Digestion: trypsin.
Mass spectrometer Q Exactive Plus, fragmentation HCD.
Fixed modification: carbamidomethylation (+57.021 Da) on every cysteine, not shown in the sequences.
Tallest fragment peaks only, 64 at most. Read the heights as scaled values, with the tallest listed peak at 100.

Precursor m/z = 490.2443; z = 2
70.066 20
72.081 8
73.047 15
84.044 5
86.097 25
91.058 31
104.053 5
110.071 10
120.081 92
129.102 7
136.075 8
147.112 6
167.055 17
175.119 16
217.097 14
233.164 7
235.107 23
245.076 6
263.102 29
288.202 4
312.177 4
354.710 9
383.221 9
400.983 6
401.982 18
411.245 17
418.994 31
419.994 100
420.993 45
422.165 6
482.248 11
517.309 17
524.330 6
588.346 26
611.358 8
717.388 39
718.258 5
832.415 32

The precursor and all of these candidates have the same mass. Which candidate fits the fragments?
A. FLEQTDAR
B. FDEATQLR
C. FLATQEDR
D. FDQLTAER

B
Matched b and y ions by option: 2 for A, 7 for B, 2 for C and 4 for D.

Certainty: very high
Matched peaks: immonium E-H2O (84.044); immonium L/I (86.097); immonium F (120.081); y1 (175.119); a2 (235.107); DE internal (245.076); b2 (263.102); y2 (288.202); y4 (517.309); y5 (588.346); y6 (717.388); y7 (832.415)